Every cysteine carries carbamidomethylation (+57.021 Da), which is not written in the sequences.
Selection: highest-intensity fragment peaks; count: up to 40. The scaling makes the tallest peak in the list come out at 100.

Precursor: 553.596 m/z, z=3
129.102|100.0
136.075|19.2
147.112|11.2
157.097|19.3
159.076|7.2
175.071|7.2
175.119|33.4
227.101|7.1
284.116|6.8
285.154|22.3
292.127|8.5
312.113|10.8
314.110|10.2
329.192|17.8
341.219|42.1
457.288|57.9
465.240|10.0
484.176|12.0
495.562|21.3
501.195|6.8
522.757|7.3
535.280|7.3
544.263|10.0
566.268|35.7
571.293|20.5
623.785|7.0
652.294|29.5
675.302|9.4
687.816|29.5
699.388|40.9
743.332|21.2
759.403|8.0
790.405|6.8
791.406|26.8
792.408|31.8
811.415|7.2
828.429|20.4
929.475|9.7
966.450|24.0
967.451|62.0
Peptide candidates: {"GVQAGN(deam)SDTEGGQPGRK": "99%"}
PTMs: deamidation on N6
Chemical formula: C65H107N23O28
Calculated mass: 1657.7656 Da
Interpreted peaks: 129.102 -> a2; 457.288 -> y4; 699.388 -> y7; 566.268 -> y11(2+); 687.816 -> y14(2+); 652.294 -> y13(2+); 285.154 -> b3; 743.332 -> y15-NH3(2+); 828.429 -> y8; 157.097 -> b2; 147.112 -> y1; 465.240 -> y9(2+); 929.475 -> y9; 522.757 -> y10(2+); 811.415 -> y8-NH3; 623.785 -> y12(2+)

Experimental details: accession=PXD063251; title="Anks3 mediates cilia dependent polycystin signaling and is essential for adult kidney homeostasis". In terms of species, the sample is from Mus musculus. Sample conditions: strain: Pkd1 flox/flox; Pax8rtTA; TetOCre; material: primary kidney cell culture; extract: anti-Anks3 immunoprecipitate, 75 kDa gel band. The protein sample was treated with trypsin for digestion. The peptides were measured on Q Exactive Plus.